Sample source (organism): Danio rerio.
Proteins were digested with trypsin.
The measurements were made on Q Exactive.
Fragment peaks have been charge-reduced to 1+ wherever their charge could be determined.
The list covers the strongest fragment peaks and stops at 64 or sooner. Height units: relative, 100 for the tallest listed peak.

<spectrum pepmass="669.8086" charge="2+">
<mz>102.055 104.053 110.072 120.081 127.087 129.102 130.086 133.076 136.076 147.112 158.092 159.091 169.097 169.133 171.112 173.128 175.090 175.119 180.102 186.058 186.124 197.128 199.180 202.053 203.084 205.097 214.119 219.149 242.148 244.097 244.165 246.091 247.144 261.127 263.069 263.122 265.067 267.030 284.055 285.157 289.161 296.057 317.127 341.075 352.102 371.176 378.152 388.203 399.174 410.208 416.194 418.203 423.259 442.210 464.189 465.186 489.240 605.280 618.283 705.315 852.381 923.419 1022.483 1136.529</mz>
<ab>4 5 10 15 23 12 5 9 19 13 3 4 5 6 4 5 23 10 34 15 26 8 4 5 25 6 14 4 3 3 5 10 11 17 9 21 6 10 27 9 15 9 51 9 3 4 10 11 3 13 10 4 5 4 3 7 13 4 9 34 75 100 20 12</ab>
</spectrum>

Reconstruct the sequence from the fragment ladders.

With a charge of 2+, the precursor at m/z 669.8086 amounts to 1337.603 Da as a neutral molecule.

y fragments, read from the C-terminus, starting with one water and one proton (19.018):
y1 175.119: +156.101 = R
y? 289.161: +114.042 = a gap consistent with N, or G + G
y? 418.203: +129.042 = E
y? 489.240: +71.037 = A
y? 618.283: +129.043 = E
y? 705.315: +87.032 = S
y? 852.381: +147.066 = F
y? 923.419: +71.038 = A
y? 1022.483: +99.064 = V
y? 1136.529: +114.046 = N
Going from the last y ion to the whole peptide (MH+): 202.08 = perhaps A + M, or T + T (order unknown)

b-ion series, N-terminus onward, starting at 1.007 (a proton):
b2 203.084: +202.077 = perhaps A + M, or D + S, or T + T (order unknown)
b3 317.127: +114.043 = N
b4 416.194: +99.067 = V

So far the sequence reads {202.077}NVAFSEAE{114.042}R, with masses in place of the unread parts.

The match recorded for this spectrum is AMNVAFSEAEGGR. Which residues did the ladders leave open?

202.077 Da is AM, whose residues add up to 202.078.
114.042 Da is GG, whose residues add up to 114.043.
Its calculated mass is 1337.603 Da, and the precursor gives 1337.603.

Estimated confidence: 99%
Interpreted peaks: 175.12 y1 +R | 289.16 y3 +GG | 418.20 y4 +E | 489.24 y5 +A | 618.28 y6 +E | 705.32 y7 +S | 852.38 y8 +F | 923.42 y9 +A | 1022.48 y10 +V | 1136.53 y11 +N | 203.08 b2 +AM | 317.13 b3 +N | 416.19 b4 +V | 158.09 y1-17 | 175.09 a2 | 388.20 a4 | 171.11 internal-VA | 186.12 internal-NV-28 | 214.12 internal-NV | 246.09 internal-MN | 285.16 internal-NVA | 102.06 immonium E | 104.05 immonium M | 120.08 immonium F